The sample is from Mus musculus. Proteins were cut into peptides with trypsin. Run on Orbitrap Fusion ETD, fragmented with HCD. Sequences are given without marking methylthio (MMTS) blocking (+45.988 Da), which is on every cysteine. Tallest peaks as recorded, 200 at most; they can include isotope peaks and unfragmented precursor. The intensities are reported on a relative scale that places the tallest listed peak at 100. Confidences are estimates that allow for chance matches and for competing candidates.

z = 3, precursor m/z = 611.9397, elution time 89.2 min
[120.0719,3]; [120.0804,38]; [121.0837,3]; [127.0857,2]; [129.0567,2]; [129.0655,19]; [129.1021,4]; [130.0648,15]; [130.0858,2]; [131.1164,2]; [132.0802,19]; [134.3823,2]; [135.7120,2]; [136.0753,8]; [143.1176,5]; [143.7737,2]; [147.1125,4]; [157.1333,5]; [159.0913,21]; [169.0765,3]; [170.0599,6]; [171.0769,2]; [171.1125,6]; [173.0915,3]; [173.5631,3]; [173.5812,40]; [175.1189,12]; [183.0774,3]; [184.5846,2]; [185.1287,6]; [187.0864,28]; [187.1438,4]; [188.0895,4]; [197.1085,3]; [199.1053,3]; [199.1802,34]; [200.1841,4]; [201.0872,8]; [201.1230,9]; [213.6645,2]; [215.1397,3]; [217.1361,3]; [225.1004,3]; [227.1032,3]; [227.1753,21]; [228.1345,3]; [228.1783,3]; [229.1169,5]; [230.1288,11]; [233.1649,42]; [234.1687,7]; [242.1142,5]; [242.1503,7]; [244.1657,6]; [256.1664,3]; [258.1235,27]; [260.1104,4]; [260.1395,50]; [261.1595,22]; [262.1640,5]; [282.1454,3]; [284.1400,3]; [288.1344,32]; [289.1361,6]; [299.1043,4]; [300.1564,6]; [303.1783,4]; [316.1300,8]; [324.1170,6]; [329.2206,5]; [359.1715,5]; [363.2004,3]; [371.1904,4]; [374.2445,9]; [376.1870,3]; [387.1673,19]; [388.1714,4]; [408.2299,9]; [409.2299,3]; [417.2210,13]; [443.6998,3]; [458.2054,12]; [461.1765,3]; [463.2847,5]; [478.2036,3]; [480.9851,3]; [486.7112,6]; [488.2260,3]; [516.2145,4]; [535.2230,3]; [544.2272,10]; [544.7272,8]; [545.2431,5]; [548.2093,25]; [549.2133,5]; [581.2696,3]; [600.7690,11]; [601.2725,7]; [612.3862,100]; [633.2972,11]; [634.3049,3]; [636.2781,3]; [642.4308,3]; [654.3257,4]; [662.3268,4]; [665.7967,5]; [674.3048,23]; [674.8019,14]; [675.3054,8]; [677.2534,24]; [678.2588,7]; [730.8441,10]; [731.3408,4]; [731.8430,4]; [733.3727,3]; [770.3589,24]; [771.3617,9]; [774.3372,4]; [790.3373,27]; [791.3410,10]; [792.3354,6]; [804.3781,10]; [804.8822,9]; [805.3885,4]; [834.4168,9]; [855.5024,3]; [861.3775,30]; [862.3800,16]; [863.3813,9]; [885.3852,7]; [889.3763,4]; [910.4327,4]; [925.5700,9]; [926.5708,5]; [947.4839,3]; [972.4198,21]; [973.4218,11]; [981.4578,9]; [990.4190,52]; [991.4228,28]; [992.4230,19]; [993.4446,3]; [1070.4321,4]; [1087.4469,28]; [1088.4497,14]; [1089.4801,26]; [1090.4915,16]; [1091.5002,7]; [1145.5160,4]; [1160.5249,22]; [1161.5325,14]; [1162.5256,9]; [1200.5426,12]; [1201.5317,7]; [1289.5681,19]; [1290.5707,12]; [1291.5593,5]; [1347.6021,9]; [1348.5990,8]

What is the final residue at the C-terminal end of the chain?
Arginine (R).

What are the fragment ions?
175.1189 is y1+, 324.1170 is y2+, 461.1765 is y3+, 548.2093 is y4+, 677.2534 is y5+, 790.3373 is y6+, 861.3775 is y7+, 990.4190 is y8+, 1089.4801 is y9+, 1160.5249 is y10+, 1289.5681 is y11+, 288.1344 is b2+, 359.1715 is b3+, 486.7112 is y8-H2O++, 636.2781 is y11-H2O++, 260.1395 is a2+, 282.1454 is int EAV-H2O, 300.1564 is int EAV, 387.1673 is int AWE, 458.2054 is int AWEA, 159.0913 is immonium W, 289.1361 is b2+ isotope, 388.1714 is int AWE isotope, 549.2133 is y4+ isotope, 678.2588 is y5+ isotope, 791.3410 is y6+ isotope, 862.3800 is y7+ isotope, 863.3813 is y7+ 2nd isotope, 991.4228 is y8+ isotope, 992.4230 is y8+ 2nd isotope, 1090.4915 is y9+ isotope, 1091.5002 is y9+ 2nd isotope, 1161.5325 is y10+ isotope, 1162.5256 is y10+ 2nd isotope, 1290.5707 is y11+ isotope

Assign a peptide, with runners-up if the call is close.
TWAWEAVEALESHCR [99%]
Likely co-fragmented peptide: ILFIFIDSDHTDNQR (3+, m/z 611.97): 227.1753 is b2+, 303.1783 is y2+, 374.2445 is b3+, 417.2210 is y3+, 633.2972 is y5+, 770.3589 is y6+, 885.3852 is y7+, 972.4198 is y8+, 1087.4469 is y9+, 1347.6021 is y11+